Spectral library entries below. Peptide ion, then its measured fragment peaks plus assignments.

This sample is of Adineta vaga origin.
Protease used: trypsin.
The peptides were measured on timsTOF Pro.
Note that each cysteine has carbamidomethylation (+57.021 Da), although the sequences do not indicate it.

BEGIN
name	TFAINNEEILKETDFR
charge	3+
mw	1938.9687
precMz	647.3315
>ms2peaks
221.131[64] "a2" | 249.123[127] "b2" | 284.168[61] | 320.167[46] | 322.176[61] | 322.186[120] "y2" | 322.195[98] | 323.191[206] |
486.226[64] | 508.247[64] | 511.251[48] | 527.257[83] | 528.264[87] | 575.814[48] "y9^2" | 586.295[52] | 591.315[111] |
640.326[125] "y10^2" | 658.300[166] | 660.308[118] | 667.300[132] | 667.309[166] "y5" | 683.345[58] | 692.852[87] "b12-H2O^2" | 697.359[97] "y11^2" |
698.338[78] | 703.384[86] | 704.398[213] | 713.346[102] | 733.888[73] | 737.387[94] | 745.875[122] "y12-NH3^2" | 746.356[70] |
781.363[67] | 795.401[120] "y6" | 801.404[82] "b14-NH3^2" | 803.381[56] | 805.354[67] | 810.914[333] "y13^2" | 816.394[75] | 819.490[69] |
846.951[128] | 855.430[133] | 879.480[73] | 908.485[171] "y7" | 918.529[72] | 920.391[228] | 920.469[51] | 981.439[60] |
1019.449[54] | 1021.578[100] "y8" | 1066.569[82] | 1121.509[98] | 1150.617[53] "y9" | 1384.703[133] "b12-H2O" | 1405.691[76] | 1439.707[83] |
1507.740[738] "y12" | 1517.722[134] | 1620.823[621] "y13" | 1691.865[999] "y14" | 1940.079[144] | 2171.133[112] | 3675.575[66] | 5000.000[103]
END
Estimated confidence: high

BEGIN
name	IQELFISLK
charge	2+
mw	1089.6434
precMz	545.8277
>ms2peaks
195.077[86] | 244.140[81] | 251.125[143] | 284.162[99] | 347.226[159] "y3" | 348.192[93] "FIS internal" | 349.199[104] | 354.166[95] "b3-NH3" |
368.196[79] | 371.193[244] "b3" | 373.195[98] | 382.204[80] | 390.208[159] | 391.697[78] | 395.232[93] | 403.201[149] |
403.229[140] | 425.248[88] "y7^2" | 429.241[90] | 454.711[96] | 460.309[103] "y4" | 471.778[111] | 480.282[105] "y8-H2O^2" | 480.306[96] |
488.309[104] | 490.779[96] | 498.239[84] | 501.223[98] | 513.283[103] | 516.260[207] | 516.277[141] | 516.321[328] |
519.268[103] | 523.282[121] | 571.324[89] | 575.339[197] | 587.232[87] | 590.328[180] | 595.300[120] | 603.366[86] |
604.290[157] | 607.379[441] "y5" | 631.799[88] | 632.346[105] | 668.435[99] | 688.421[326] | 701.359[134] | 702.397[511] |
704.860[95] | 720.468[435] "y6" | 799.407[88] | 801.513[582] | 816.437[862] | 816.470[79] | 827.415[90] | 831.446[112] "b7" |
844.481[90] | 849.507[999] "y7" | 873.353[84] | 912.527[125] | 946.490[157] | 960.548[259] "y8-NH3" | 963.516[235] | 977.555[259] "y8"
END
Estimated confidence: high

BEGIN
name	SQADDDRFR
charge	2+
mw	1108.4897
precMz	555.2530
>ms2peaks
297.162[14] "y4^2" | 322.186[14] "y2" | 447.710[12] "y7^2" | 461.263[16] "y3-NH3" | 478.291[22] "y3" | 511.739[14] "y8^2" | 537.750[11] | 557.279[11] |
576.293[27] "y4-NH3" | 579.292[11] | 593.315[18] "y4" | 691.313[24] "y5-NH3" | 708.347[57] "y5" | 709.365[15] | 724.398[25] | 788.318[35] "b7" |
806.340[54] "y6-NH3" | 816.388[24] | 823.374[17] "y6" | 834.388[19] | 835.370[15] | 852.388[14] | 859.394[51] | 876.408[15] "y7-H2O" |
877.382[77] "y7-NH3" | 894.409[20] "y7" | 913.431[14] | 913.439[27] | 935.384[13] "b8" | 937.463[13] | 953.396[21] | 954.382[10] |
975.495[10] | 988.414[22] | 996.452[20] | 1074.454[21] | 1091.485[36] | 1093.540[12] | 1109.395[11] | 1109.500[999] "p" |
5000.000[12]
END
Estimated confidence: high

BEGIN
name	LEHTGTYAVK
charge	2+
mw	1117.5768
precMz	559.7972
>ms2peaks
240.137[64] | 246.182[83] "y2" | 267.109[269] | 380.196[249] "b3" | 393.179[177] "GTYA internal" | 395.181[113] | 437.213[70] "b8^2" | 437.714[82] |
448.220[64] | 476.216[121] | 478.216[72] | 481.242[199] "b4" | 487.766[65] | 494.226[142] | 503.255[305] "y9^2" | 503.742[66] |
526.224[92] | 528.269[114] | 537.255[131] | 541.784[63] | 542.234[114] | 550.251[149] | 550.287[221] | 556.671[74] |
575.279[73] | 593.301[148] | 606.306[108] | 621.299[77] "b6-H2O" | 631.292[286] | 638.349[438] "y6" | 647.317[65] | 702.352[75] |
712.337[98] | 718.383[63] | 723.361[97] | 730.353[127] | 739.401[545] "y7" | 742.321[76] | 747.394[140] | 748.364[65] |
749.390[145] | 774.388[129] | 784.368[117] "b7-H2O" | 802.375[139] "b7" | 816.446[176] | 819.449[64] | 828.395[81] | 843.432[76] |
846.424[96] | 855.410[163] "b8-H2O" | 858.394[128] | 858.437[73] | 873.408[506] "b8" | 876.367[213] | 876.426[124] | 876.454[578] |
876.459[268] "y8" | 970.473[68] | 973.472[92] | 987.493[252] "y9-H2O" | 1005.496[86] "y9" | 1100.583[319] | 1117.582[999] | 5000.000[159]
END
Estimated confidence: high

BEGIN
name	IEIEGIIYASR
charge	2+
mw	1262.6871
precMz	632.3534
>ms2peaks
243.135[172] "b2" | 267.114[54] | 300.158[74] "IEG internal" | 300.169[59] | 312.160[100] | 333.187[60] "y3" | 351.195[55] | 351.205[121] |
358.166[41] | 368.181[44] | 389.152[42] | 411.192[56] | 413.240[147] "IEGI internal" | 428.282[42] | 429.198[44] "EIEG internal" | 459.207[59] |
459.733[48] | 479.265[146] | 496.249[306] "y4" | 511.281[83] "y9^2" | 533.277[45] | 542.282[90] "b5" | 552.206[48] | 554.285[125] |
572.298[62] | 590.327[66] | 592.346[103] | 602.368[43] | 609.339[559] "y5" | 610.375[52] | 614.822[42] | 627.379[62] |
641.338[56] | 655.329[52] | 655.363[105] "b6" | 693.393[402] | 704.373[56] | 715.445[101] | 722.418[210] "y6" | 753.422[87] |
758.413[157] | 779.445[999] "y7" | 806.491[88] | 807.480[73] | 887.490[53] | 890.475[90] "y8-H2O" | 901.487[129] | 904.440[45] |
908.485[846] "y8" | 921.509[242] | 998.552[441] | 1001.572[61] | 1021.568[672] "y9" | 1050.509[54] | 1050.547[683] | 1103.588[61] |
1150.582[51] | 1150.618[161] "y10" | 1173.630[86] | 1233.641[289] | 1244.649[101] | 1262.703[217] | 1263.664[144] | 5000.000[85]
END
Estimated confidence: high